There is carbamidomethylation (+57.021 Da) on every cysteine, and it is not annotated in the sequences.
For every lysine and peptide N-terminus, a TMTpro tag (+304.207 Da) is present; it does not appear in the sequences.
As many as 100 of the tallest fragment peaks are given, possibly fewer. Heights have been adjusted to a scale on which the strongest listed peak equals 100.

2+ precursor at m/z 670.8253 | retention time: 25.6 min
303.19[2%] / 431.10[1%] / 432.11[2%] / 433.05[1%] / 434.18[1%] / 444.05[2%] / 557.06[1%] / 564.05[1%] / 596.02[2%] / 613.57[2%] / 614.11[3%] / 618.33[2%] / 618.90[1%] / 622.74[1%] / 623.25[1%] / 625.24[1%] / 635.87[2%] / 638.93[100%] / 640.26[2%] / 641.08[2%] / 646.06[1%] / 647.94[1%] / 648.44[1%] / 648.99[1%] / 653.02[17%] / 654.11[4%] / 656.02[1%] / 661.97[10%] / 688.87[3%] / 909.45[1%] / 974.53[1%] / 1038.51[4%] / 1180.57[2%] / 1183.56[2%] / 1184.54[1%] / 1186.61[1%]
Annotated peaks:
- y2, 303.19
- b5, 909.45
- b6, 1038.51
- p-H2O++, 661.97
Best candidate: EM[Oxidation]AQEEQR [highly likely, 90%]
Modifications: oxidation on M2 | Calculated mass: 1339.6363 Da | Intensity explained: 9% | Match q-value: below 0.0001 | From protein: DUF3558 domain-containing protein (KY5_4573c, A0A291QD14) | Organism: Streptomyces formicae | Neutral mass: 1339.636 Da | Order taken from the database: E1-E5, Q7-R8

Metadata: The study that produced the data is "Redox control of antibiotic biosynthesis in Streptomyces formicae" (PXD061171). Species of origin: Streptomyces formicae. Conditions of this sample: material: whole-cell biomass; medium: SFM agar; time: 5 days growth. The proteins had been digested by trypsin. Spectra from Orbitrap Eclipse, fragmentation method CID. Low-resolution MS/MS; allow 0.5 m/z on fragment masses.